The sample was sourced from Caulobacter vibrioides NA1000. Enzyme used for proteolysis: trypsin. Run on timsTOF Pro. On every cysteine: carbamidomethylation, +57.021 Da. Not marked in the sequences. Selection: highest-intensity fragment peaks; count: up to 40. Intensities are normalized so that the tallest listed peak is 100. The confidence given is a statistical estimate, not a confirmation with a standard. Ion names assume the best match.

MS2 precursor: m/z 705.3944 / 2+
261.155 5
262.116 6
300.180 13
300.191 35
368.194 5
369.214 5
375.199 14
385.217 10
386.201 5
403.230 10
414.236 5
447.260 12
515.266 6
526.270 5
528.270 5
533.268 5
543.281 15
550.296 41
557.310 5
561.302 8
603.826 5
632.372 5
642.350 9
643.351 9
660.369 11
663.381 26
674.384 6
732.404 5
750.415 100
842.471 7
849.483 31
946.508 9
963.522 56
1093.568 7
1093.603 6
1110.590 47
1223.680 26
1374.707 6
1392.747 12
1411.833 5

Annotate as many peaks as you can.
750.415  y6
963.522  y8
1110.590  y9
550.296  y4
300.191  b3
849.483  y7
663.381  y5
1223.680  y10
375.199  int. LFN
447.260  b4
660.369  b6
403.230  y3
385.217  y3-H2O
946.508  y8-NH3
643.351  b6-NH3
561.302  b5
1093.568  y9-NH3
842.471  b8-H2O
262.116  int. FN
603.826  y10-NH3++
386.201  y3-NH3
533.268  y4-NH3
414.236  int. NVSL
732.404  y6-H2O
632.372  a6

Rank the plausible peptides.
SVLFNVSLFQQK
Probability correct: 0.99

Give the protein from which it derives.
TonB-dependent receptor (CCNA_03444, A0A0H3CDA5), residues 622 to 633.

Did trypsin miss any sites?
No.

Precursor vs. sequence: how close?
With a calculated m/z of 705.3930, the error comes to +2.0 ppm.